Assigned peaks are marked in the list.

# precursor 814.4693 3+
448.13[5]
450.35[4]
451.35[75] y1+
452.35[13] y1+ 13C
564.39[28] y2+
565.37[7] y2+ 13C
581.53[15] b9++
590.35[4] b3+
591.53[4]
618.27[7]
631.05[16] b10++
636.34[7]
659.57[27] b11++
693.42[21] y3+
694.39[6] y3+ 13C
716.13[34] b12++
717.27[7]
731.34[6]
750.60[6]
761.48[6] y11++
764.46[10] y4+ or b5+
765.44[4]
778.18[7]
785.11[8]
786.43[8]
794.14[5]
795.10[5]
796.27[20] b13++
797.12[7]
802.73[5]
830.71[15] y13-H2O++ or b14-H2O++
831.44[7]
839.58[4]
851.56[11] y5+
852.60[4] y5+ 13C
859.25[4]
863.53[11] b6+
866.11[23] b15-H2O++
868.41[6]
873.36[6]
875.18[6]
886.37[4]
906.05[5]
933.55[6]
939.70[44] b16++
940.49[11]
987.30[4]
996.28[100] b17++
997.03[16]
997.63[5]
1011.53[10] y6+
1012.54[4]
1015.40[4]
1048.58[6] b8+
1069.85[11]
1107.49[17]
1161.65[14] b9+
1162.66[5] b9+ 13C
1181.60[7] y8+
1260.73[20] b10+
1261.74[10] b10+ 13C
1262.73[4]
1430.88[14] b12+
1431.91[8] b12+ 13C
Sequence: (tmtpro)-LTASSVGQIVGLC(cam)SAEIK(tmtpro) (very high)
PTMs: a TMTpro tag on the N-terminus, carbamidomethylation on C13 and a TMTpro tag on K18 | Share of listed intensity explained: 73% | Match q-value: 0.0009 | Protein: Coiled-coil domain-containing protein 93 (CCDC93, Q567U6) | Residues: 270-287 | Protein's organism: Homo sapiens | Neutral mass: 2440.386 Da | Residues the ladder does not order: L1-A3, S4-V6, S14-A15

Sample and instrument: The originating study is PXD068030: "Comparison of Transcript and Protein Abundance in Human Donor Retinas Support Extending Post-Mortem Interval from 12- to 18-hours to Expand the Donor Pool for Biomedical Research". The sample derives from Homo sapiens. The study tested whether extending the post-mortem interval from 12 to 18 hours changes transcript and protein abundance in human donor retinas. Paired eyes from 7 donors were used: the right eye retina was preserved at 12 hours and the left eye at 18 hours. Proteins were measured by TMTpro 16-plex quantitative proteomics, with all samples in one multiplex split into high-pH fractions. Recorded for this sample: material: retina (macular punch inferior to fovea); mixed in multiplex: post-mortem interval 12 h and 18 h, 7 donors; fraction: high pH fraction 33% acetonitrile. The proteins had been digested by trypsin. Measured on Orbitrap Eclipse (CID). Low-resolution MS/MS; allow 0.5 m/z on fragment masses.